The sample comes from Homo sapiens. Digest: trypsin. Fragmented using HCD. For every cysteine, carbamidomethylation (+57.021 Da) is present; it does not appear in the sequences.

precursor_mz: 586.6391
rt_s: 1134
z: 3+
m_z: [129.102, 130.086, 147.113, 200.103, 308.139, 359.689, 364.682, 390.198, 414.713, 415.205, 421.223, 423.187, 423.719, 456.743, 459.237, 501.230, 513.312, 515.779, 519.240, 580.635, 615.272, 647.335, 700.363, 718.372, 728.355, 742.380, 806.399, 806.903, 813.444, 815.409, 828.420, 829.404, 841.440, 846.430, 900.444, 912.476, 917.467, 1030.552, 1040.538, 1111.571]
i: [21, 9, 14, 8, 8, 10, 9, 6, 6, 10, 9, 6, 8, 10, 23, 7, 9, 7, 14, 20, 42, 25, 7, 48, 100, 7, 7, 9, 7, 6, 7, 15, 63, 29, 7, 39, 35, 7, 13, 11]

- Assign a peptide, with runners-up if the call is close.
  (+42.01)-ASREEILAQAKENEK (0.99)

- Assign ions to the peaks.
  728.355 b6
841.440 b7
718.372 y6
615.272 b5
912.476 b8
917.467 y8
846.430 y7
647.335 y5
459.237 y8^2
129.102 y1-18
580.635 precursor-18^3
829.404 y7-17
147.113 y1
519.240 y4
1040.538 b9
1111.571 b10
456.743 b8^2
359.689 y6^2
415.205 y7-17^2
421.223 b7^2
364.682 b6^2
806.903 b14^2+i
130.086 y1-17
423.719 y7^2
200.103 internal-AQ
308.139 b5^2
700.363 y6-18
806.399 b14^2
1030.552 y9
515.779 y9^2
828.420 y7-18
501.230 y4-18
813.444 a7
900.444 y8-17
390.198 y3
414.713 y7-18^2

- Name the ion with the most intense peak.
  Peak at m/z 728.355, assigned b6: the first 6 residues (ASREEI), charge 1+.

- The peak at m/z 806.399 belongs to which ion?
  The peak at m/z 806.399 is the ion b14^2, which here means the first 14 residues (ASREEILAQAKENE), charge 2+.